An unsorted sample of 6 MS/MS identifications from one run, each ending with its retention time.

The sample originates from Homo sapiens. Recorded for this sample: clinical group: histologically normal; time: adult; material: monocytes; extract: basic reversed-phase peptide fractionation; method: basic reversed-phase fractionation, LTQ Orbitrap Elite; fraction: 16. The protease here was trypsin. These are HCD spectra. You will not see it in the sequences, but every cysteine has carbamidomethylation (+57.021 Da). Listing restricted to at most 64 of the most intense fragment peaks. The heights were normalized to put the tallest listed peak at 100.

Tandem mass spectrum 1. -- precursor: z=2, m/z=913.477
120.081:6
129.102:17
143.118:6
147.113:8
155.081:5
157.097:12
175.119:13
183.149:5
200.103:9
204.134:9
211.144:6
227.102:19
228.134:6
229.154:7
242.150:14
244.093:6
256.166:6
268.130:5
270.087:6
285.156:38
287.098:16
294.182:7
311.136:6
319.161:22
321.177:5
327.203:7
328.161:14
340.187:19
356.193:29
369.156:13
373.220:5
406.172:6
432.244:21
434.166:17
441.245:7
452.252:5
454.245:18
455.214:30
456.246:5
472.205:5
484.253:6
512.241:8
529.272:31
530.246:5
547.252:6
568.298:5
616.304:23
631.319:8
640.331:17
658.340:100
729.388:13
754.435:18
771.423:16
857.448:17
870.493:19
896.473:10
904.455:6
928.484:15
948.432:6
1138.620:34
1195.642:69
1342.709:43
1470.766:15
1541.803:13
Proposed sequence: (carb)-IQAQFGPLAQLSPQER (0.90)
Ion assignments: [(120.081, "immonium F"), (129.102, "a1+"), (155.081, "internal GP"), (157.097, "b1+"), (175.119, "y1+"), (183.149, "internal PL-CO"), (200.103, "internal QA"), (211.144, "internal PL"), (242.150, "internal QL"), (268.130, "b2-NH3+"), (285.156, "b2+"), (328.161, "internal QAQ"), (356.193, "b3+"), (484.253, "b4+"), (512.241, "y4-NH3+"), (529.272, "y4+"), (616.304, "y5+"), (631.319, "b5+"), (729.388, "y6+"), (857.448, "y7+"), (928.484, "y8+"), (1138.620, "y10+"), (1195.642, "y11+"), (1342.709, "y12+"), (1470.766, "y13+"), (1541.803, "y14+")]
RT (min): 66.0

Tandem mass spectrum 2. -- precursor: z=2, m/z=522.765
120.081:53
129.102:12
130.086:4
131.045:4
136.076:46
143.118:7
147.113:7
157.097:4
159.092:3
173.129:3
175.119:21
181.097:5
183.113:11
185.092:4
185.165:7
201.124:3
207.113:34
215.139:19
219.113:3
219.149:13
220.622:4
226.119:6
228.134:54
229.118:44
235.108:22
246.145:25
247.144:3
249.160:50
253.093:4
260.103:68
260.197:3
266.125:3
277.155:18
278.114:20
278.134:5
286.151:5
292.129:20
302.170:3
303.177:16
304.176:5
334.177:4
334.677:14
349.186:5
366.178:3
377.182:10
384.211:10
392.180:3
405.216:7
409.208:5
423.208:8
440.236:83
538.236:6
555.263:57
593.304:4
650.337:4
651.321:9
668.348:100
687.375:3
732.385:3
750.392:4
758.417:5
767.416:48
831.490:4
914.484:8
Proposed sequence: (carb)-SFVIDHQR (0.99)
Ion assignments: [(120.081, "immonium F"), (131.045, "b1+"), (175.119, "y1+"), (201.124, "internal ID-CO"), (219.149, "internal FV-CO"), (229.118, "internal ID"), (247.144, "internal FV"), (253.093, "internal DH"), (260.103, "b2-H2O+"), (266.125, "internal HQ"), (278.114, "b2+"), (278.134, "y4++"), (286.151, "y2-NH3+"), (303.177, "y2+"), (334.677, "y5++"), (349.186, "a3+"), (366.178, "internal IDH"), (377.182, "b3+"), (384.211, "y6++"), (423.208, "y3-NH3+"), (440.236, "y3+"), (538.236, "y4-NH3+"), (555.263, "y4+"), (650.337, "y5-H2O+"), (651.321, "y5-NH3+"), (668.348, "y5+"), (750.392, "y6-NH3+"), (767.416, "y6+"), (914.484, "y7+")]
RT (min): 29.3

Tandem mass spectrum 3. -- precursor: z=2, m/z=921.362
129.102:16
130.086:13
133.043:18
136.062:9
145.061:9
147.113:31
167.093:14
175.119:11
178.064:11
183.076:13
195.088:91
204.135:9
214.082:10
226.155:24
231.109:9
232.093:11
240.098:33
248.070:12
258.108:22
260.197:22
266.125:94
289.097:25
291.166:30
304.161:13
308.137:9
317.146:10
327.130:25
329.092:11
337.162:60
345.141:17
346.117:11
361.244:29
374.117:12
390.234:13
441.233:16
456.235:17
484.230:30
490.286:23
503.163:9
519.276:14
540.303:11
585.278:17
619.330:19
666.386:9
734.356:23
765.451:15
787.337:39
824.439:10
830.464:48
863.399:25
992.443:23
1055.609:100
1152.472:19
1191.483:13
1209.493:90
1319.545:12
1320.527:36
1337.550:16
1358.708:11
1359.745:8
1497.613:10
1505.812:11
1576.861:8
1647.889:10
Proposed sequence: (ac)-ASGSCQGCEEDEETLK (0.99)
Ion assignments: [(129.102, "y1-H2O+"), (130.086, "y1-NH3+"), (133.043, "immonium C(cam)"), (147.113, "y1+"), (183.076, "b2-H2O+"), (214.082, "internal SGS-H2O"), (232.093, "internal SGS"), (240.098, "b3-H2O+"), (258.108, "b3+"), (260.197, "y2+"), (317.146, "a4+"), (327.130, "b4-H2O+"), (345.141, "b4+"), (346.117, "internal CQG"), (361.244, "y3+"), (374.117, "internal EED"), (490.286, "y4+"), (503.163, "internal EEDE"), (619.330, "y5+"), (734.356, "y6+"), (863.399, "y7+"), (992.443, "y8+"), (1152.472, "y9+"), (1191.483, "y10-H2O+"), (1209.493, "y10+"), (1319.545, "y11-H2O+"), (1320.527, "y11-NH3+"), (1337.550, "y11+")]
RT (min): 24.1

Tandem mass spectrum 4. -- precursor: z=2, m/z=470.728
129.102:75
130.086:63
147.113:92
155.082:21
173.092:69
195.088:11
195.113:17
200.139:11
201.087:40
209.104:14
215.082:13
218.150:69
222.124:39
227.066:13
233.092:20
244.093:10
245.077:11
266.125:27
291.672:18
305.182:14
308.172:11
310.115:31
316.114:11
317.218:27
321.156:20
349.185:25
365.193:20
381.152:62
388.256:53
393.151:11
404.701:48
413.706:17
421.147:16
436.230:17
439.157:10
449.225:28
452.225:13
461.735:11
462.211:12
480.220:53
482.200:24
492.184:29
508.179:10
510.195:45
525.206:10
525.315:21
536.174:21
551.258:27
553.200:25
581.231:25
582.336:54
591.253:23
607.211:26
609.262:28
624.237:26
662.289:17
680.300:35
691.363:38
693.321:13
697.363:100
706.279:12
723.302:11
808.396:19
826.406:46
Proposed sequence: (carb)-AEDGHAVAK (0.99)
Ion assignments: [(129.102, "y1-H2O+"), (130.086, "y1-NH3+"), (147.113, "y1+"), (195.088, "internal GH"), (200.139, "y2-H2O+"), (209.104, "internal HA"), (218.150, "y2+"), (227.066, "internal ED-H2O"), (244.093, "b2+"), (245.077, "internal ED"), (266.125, "internal GHA"), (291.672, "y6++"), (308.172, "internal HAV"), (310.115, "internal DGH"), (317.218, "y3+"), (349.185, "y7++"), (365.193, "internal GHAV"), (381.152, "internal DGHA"), (388.256, "y4+"), (404.701, "y8-H2O++"), (413.706, "y8++"), (439.157, "internal EDGH"), (462.211, "prec-NH3++"), (525.206, "a5+"), (525.315, "y5+"), (553.200, "b5+"), (582.336, "y6+"), (624.237, "b6+"), (697.363, "y7+"), (723.302, "b7+"), (808.396, "y8-H2O+"), (826.406, "y8+")]
RT (min): 11.7

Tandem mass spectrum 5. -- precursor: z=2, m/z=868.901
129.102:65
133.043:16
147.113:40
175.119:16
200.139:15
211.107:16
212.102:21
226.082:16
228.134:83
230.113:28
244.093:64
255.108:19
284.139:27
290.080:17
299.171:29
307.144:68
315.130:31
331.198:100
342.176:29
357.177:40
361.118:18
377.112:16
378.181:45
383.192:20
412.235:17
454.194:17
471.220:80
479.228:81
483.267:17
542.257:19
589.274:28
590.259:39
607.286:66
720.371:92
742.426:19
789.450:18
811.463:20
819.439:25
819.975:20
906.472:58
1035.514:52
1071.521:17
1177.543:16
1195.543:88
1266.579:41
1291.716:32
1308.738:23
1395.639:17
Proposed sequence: (carb)-ALNEACESVIQTACK (0.99)
Ion assignments: [(129.102, "y1-H2O+"), (133.043, "immonium C(cam)"), (147.113, "y1+"), (200.139, "a2+"), (212.102, "internal QT-H2O"), (226.082, "internal NE-H2O"), (228.134, "b2+"), (230.113, "internal QT"), (244.093, "internal NE"), (290.080, "internal CE"), (307.144, "y2+"), (315.130, "internal NEA"), (342.176, "b3+"), (357.177, "internal LNE"), (361.118, "internal EAC"), (377.112, "internal CES"), (378.181, "y3+"), (454.194, "b4-NH3+"), (471.220, "b4+"), (479.228, "y4+"), (542.257, "b5+"), (589.274, "y5-H2O+"), (590.259, "y5-NH3+"), (607.286, "y5+"), (720.371, "y6+"), (819.439, "y7+"), (906.472, "y8+"), (1035.514, "y9+"), (1177.543, "y10-H2O+"), (1195.543, "y10+"), (1266.579, "y11+")]
RT (min): 55.5

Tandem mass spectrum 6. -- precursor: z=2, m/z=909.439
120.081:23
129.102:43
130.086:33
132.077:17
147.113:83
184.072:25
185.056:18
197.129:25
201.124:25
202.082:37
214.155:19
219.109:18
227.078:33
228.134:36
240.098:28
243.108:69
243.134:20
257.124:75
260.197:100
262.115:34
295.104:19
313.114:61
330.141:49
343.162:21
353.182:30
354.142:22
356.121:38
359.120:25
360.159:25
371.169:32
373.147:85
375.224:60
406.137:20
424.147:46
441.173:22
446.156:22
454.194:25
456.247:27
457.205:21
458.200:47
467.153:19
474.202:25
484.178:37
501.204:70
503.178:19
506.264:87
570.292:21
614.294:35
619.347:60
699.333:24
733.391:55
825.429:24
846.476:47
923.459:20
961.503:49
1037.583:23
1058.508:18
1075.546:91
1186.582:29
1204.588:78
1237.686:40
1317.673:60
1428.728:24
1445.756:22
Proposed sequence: (carb)-SNQQLENDLNLMDIK (0.99)
Ion assignments: [(129.102, "y1-H2O+"), (130.086, "y1-NH3+"), (147.113, "y1+"), (227.078, "b2-H2O+"), (228.134, "internal LN"), (243.108, "internal NQ"), (243.134, "internal LE"), (257.124, "internal QQ"), (260.197, "y2+"), (343.162, "internal NDL"), (356.121, "b3-NH3+"), (359.120, "internal END"), (360.159, "internal LMD"), (371.169, "internal NQQ"), (373.147, "b3+"), (375.224, "y3+"), (456.247, "internal DLNL"), (457.205, "internal NDLN"), (474.202, "internal NLMD"), (484.178, "b4-NH3+"), (501.204, "b4+"), (506.264, "y4+"), (614.294, "b5+"), (619.347, "y5+"), (733.391, "y6+"), (846.476, "y7+"), (961.503, "y8+"), (1075.546, "y9+"), (1186.582, "y10-H2O+"), (1204.588, "y10+"), (1317.673, "y11+")]
RT (min): 66.9